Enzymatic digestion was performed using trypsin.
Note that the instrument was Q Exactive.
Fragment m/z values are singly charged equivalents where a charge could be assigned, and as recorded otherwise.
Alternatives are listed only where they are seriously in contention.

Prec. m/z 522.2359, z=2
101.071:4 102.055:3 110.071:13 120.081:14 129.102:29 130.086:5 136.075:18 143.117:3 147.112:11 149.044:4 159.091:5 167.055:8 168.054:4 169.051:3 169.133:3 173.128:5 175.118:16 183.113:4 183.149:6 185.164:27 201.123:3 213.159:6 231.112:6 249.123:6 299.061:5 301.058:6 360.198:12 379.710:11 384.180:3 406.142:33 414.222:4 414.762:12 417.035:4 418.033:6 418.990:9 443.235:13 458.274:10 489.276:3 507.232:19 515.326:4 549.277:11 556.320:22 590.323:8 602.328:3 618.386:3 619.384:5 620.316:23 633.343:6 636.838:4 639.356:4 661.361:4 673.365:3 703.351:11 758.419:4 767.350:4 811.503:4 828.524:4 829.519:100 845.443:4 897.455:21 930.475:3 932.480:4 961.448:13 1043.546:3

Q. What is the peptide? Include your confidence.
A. {"EFM[Oxidation]LM[Oxidation]NAR": "very strong"}

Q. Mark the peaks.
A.
a1: 102.06
imm F: 120.08
y1: 175.12
a2: 249.12
y3: 360.20
y6²⁺: 384.18
b3-H2O: 406.14
y4-CH4SO: 443.24
y4: 507.23
y5-CH4SO: 556.32
y5: 620.32
y6-CH4SO: 703.35
y6: 767.35

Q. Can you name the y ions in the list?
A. y1, y3, y4, y5 and y6.